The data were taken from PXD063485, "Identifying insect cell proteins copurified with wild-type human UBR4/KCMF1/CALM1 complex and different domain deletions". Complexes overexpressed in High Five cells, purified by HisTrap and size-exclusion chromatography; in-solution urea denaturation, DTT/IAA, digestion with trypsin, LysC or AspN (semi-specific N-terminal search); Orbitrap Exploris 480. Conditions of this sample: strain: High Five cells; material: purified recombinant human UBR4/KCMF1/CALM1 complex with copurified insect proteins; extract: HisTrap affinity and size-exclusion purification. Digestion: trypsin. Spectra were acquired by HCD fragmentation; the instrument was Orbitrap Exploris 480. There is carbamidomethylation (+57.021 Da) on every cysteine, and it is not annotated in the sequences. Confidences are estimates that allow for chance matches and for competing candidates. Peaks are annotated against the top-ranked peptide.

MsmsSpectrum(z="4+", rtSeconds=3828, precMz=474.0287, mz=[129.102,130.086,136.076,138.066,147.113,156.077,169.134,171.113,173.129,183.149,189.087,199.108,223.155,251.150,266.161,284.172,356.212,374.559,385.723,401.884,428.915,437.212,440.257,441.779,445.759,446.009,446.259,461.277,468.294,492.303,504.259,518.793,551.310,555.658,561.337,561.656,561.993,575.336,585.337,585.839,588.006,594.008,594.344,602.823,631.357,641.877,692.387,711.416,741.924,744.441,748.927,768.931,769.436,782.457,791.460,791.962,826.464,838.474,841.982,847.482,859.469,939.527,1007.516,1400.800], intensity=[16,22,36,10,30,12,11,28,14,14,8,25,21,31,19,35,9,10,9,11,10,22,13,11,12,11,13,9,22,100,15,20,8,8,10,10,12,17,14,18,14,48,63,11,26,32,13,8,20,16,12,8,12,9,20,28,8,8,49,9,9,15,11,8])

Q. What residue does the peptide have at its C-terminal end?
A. Lysine, K.

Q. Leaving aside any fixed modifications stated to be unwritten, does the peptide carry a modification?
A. No, none to report.

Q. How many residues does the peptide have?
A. Residues: 16.

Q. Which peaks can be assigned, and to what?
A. 129.10 (y1-H2O); 130.09 (y1-NH3); 136.08 (Imm-Y); 147.11 (y1); 183.15 (a2); 266.16 (y2-H2O); 284.17 (y2); 445.76 (y15(4+)); 446.01 (y15(4+) isotope); 446.26 (y15(4+) 2nd isotope); 461.28 (b8(2+)); 468.29 (y4); 561.66 (y14(3+)); 561.99 (y14(3+) isotope); 575.34 (b10(2+)); 594.01 (y15(3+)); 594.34 (y15(3+) isotope); 631.36 (y5); 711.42 (internal PTVERK); 741.92 (y12(2+)); 744.44 (y6); 748.93 (b13(2+)); 782.46 (y13-H2O(2+)); 791.46 (y13(2+)); 791.96 (y13(2+) isotope); 841.98 (y14(2+)); 859.47 (y7)

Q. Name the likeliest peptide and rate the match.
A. IPTVERKPLDLYALHK
How sure: 0.99